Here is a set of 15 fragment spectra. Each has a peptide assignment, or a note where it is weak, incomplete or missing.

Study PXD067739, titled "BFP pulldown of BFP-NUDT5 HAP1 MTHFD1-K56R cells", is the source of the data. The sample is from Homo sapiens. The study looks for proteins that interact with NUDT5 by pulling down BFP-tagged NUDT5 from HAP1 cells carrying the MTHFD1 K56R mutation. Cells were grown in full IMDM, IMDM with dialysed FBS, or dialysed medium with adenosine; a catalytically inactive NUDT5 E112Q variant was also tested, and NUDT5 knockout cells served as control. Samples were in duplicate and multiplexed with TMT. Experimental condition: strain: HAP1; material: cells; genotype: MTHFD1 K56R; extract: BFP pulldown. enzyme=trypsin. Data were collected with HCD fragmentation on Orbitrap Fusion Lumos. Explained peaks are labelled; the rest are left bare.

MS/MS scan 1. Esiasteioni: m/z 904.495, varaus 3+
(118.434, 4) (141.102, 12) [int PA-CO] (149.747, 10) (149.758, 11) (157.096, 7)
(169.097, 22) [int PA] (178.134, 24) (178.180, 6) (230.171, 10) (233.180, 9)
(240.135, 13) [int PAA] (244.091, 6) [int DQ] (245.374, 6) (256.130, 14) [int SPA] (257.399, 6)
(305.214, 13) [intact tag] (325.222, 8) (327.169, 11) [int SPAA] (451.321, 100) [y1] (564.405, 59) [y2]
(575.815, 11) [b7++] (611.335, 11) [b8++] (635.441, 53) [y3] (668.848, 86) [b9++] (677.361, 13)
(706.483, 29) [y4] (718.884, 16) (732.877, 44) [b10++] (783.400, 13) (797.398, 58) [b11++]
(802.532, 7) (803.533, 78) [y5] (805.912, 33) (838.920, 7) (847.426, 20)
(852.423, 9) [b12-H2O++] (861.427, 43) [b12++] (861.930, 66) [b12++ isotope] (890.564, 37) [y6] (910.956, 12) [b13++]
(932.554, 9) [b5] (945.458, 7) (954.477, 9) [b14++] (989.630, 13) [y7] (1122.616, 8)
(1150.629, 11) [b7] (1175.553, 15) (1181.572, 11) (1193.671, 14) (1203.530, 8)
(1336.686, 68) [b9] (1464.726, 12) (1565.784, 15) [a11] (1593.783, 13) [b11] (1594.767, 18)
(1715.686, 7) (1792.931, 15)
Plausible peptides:
1. (+304.21)-TRELQSMADQEQVSPAAIK(+304.21) at M+1 (confidence 0.99)
Modified residues: a TMTpro tag on the N-terminus and a TMTpro tag on K19; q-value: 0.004; Order not fixed by the main ion series: T1-Q5, S6-M7

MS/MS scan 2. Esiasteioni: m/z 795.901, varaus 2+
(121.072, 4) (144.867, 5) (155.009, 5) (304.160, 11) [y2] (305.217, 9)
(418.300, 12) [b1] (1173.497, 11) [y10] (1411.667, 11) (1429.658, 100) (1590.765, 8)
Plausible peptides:
1. (+304.21)-ISYQSSSTEER (confidence 0.60)

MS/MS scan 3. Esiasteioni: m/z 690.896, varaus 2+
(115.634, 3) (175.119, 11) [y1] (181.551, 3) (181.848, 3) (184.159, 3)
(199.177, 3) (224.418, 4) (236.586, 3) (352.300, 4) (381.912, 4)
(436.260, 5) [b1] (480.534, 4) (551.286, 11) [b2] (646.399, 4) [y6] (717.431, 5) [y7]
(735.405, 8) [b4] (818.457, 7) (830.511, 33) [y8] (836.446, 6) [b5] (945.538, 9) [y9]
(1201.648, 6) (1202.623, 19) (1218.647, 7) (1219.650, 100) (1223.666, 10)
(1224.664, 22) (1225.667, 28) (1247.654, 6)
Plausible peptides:
1. (+304.21)-MDLATVSALR (confidence 0.99)
Modified residues: a TMTpro tag on the N-terminus; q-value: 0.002; Order not fixed by the main ion series: V6-L9

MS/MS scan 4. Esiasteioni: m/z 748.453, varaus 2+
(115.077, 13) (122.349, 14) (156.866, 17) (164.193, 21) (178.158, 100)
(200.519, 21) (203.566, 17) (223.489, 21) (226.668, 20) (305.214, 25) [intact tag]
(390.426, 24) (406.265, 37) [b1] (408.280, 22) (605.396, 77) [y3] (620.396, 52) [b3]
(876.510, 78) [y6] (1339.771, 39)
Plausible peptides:
1. (+304.21)-TLTPSSPGK(+304.21) (confidence 0.55)

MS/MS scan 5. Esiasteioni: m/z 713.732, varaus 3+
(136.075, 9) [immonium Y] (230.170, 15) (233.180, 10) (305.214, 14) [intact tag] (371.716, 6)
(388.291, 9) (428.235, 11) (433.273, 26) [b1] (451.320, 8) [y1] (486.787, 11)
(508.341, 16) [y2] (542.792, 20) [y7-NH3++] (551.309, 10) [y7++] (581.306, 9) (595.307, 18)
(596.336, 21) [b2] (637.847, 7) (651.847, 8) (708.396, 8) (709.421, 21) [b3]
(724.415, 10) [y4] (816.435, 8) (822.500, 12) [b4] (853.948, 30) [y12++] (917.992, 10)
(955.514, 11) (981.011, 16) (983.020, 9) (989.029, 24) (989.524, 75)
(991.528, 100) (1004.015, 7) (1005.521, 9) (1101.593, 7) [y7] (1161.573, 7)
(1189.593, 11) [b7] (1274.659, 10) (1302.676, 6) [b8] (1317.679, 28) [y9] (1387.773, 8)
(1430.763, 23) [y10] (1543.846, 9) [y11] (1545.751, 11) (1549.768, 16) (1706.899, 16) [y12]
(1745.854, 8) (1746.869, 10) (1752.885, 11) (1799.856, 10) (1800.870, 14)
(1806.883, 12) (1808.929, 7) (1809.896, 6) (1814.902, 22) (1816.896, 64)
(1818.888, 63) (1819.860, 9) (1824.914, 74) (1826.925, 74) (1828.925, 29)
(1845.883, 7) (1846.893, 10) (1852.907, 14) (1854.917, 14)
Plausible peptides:
1. (+304.21)-QYIISEELISEGK(+304.21), carrying a sodium ion in place of a proton (+21.982 Da) at an undetermined site (confidence 0.90)

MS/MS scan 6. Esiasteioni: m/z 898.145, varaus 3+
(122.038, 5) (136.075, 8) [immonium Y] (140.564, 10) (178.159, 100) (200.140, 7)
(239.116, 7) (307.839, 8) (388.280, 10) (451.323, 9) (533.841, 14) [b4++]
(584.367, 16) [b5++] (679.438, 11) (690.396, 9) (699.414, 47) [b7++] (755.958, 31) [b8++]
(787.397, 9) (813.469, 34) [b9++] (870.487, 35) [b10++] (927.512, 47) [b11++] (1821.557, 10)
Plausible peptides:
1. (+304.21)-SK(+304.21)ELTTEIDNNIEQISSY (confidence 0.90)
Modified residues: a TMTpro tag on the N-terminus and a TMTpro tag on K2; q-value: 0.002; Order not fixed by the main ion series: S1-L4, T6-E7, I12-Y18

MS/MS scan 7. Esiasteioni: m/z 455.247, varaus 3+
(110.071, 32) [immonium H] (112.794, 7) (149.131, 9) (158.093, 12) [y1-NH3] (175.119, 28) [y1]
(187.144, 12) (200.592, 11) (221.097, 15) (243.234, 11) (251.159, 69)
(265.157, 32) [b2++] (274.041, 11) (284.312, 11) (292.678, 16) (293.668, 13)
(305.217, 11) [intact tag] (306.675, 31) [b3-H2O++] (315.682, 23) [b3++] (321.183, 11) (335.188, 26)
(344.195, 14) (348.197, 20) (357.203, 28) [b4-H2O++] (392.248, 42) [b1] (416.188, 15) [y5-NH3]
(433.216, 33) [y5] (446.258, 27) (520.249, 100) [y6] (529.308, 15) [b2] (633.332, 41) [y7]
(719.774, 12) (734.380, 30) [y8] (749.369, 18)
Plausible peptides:
1. (+304.21)-SHTTISGGGSR (confidence 0.99)
Modified residues: a TMTpro tag on the N-terminus; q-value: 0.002; Order not fixed by the main ion series: G7-S10

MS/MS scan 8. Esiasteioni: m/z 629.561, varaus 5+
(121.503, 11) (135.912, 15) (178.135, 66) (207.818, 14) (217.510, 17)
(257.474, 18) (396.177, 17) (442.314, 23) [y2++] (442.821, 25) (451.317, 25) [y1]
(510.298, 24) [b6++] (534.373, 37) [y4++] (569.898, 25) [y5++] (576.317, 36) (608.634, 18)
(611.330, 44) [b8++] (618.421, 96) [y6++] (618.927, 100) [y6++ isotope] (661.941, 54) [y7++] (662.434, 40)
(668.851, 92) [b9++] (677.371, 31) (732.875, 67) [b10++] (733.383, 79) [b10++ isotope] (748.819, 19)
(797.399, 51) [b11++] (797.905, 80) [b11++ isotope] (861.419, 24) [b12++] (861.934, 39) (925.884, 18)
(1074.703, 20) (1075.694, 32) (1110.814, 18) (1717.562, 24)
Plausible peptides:
1. (+304.21)-TRELQSMADQEQVSPAAIK(+304.21)K(+304.21) at M+1 (confidence 0.99)
Modified residues: a TMTpro tag on the N-terminus, a TMTpro tag on K19 and a TMTpro tag on K20; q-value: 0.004; Order not fixed by the main ion series: T1-S6, M7-A8, A17-I18

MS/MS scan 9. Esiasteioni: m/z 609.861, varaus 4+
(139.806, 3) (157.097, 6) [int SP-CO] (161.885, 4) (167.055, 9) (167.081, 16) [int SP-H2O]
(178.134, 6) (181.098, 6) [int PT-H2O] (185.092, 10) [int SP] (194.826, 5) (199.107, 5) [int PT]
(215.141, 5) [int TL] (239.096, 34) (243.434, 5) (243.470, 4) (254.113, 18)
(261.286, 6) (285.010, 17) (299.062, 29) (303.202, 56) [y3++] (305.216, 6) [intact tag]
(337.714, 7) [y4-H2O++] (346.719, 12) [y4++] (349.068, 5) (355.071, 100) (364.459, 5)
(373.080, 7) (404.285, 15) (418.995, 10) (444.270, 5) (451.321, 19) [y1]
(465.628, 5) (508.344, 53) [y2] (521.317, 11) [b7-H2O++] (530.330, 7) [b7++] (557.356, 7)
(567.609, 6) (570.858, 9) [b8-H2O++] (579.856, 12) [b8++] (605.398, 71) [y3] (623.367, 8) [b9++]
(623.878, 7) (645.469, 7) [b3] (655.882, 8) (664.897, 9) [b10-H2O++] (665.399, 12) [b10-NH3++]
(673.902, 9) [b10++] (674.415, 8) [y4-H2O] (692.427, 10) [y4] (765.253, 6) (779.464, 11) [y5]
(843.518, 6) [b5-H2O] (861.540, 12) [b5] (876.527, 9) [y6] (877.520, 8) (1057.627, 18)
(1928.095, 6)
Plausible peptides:
1. VK(+304.21)LESPTVSTLTPSSPGK(+304.21) (confidence 0.99)
Modified residues: a TMTpro tag on K2 and a TMTpro tag on K18; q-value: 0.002; Order not fixed by the main ion series: V1-L3, E4-S5, P6-T7, L11-T12

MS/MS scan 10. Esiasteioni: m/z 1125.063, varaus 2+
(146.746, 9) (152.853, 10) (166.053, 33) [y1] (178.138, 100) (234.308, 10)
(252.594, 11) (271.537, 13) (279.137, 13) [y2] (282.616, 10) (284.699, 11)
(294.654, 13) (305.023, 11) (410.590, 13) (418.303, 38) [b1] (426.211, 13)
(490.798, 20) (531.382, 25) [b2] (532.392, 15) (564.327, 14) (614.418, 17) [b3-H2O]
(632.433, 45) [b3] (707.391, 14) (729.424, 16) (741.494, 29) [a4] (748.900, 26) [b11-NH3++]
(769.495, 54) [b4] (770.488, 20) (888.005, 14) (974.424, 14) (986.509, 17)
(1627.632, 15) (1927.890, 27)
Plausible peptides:
1. (+304.21)-IITHPNFNGNTLDNDIM(+15.99) (confidence 0.90)
Modified residues: a TMTpro tag on the N-terminus and oxidation on M17; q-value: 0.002; Order not fixed by the main ion series: P5-D15

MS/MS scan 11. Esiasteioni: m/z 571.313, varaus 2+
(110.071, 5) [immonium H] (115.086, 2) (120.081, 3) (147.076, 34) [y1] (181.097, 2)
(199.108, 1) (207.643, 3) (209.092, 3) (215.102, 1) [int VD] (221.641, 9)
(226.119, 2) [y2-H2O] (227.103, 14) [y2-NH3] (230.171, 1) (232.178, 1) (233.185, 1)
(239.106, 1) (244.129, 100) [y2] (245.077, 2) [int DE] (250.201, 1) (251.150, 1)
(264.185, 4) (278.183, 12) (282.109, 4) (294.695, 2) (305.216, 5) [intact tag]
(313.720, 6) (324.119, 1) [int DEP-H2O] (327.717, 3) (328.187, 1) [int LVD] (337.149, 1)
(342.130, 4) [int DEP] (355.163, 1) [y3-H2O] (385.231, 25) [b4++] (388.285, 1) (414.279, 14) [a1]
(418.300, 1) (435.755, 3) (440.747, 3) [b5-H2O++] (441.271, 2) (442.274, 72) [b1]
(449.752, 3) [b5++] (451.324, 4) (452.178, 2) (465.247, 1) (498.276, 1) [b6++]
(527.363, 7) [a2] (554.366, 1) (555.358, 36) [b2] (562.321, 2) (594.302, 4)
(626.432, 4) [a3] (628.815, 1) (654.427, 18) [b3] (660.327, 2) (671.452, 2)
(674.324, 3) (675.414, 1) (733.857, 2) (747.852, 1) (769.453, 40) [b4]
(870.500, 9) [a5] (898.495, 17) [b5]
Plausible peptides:
1. (+304.21)-HLVDEPQ (confidence 0.98)
Modified residues: a TMTpro tag on the N-terminus; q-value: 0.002; Order not fixed by the main ion series: none

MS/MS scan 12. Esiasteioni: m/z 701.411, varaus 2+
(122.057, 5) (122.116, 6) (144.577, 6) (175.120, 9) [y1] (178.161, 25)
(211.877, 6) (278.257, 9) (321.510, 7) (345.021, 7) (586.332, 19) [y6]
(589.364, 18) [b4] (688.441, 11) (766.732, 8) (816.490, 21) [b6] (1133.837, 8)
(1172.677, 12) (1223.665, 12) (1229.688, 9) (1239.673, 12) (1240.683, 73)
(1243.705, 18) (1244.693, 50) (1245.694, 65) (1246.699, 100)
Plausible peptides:
1. (+304.21)-GGGLVQPGGSLR (confidence 0.90)
Modified residues: a TMTpro tag on the N-terminus; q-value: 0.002; Order not fixed by the main ion series: G1-L4, V5-Q6, P7-L11

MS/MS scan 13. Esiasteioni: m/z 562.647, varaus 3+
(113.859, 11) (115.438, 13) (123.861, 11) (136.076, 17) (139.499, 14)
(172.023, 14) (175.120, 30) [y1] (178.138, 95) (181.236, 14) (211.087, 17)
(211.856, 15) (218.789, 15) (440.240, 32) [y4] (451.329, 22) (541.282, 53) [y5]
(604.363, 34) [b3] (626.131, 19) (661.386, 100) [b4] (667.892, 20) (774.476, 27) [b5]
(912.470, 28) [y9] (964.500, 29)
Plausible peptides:
1. (+304.21)-ALDGINSGITHAGR (confidence 0.90)
Modified residues: a TMTpro tag on the N-terminus; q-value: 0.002; Order not fixed by the main ion series: A1-D3, N6-I9, H11-G13

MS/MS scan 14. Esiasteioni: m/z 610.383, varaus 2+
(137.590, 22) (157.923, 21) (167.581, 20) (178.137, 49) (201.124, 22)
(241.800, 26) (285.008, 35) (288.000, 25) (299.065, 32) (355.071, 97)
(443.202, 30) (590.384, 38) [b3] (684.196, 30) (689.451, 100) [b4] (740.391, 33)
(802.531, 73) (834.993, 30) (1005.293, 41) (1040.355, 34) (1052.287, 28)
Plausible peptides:
1. (+304.21)-TLAVSGLGVV (confidence 0.55)

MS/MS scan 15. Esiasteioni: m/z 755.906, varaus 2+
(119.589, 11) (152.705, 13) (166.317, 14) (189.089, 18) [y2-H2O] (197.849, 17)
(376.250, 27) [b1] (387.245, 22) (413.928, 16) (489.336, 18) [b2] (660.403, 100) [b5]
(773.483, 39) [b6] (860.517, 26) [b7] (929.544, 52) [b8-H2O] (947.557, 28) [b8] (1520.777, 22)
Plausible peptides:
1. (+304.21)-AIGGGLSSVGGGSST (confidence 0.90)
Modified residues: a TMTpro tag on the N-terminus; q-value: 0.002; Order not fixed by the main ion series: V9-T15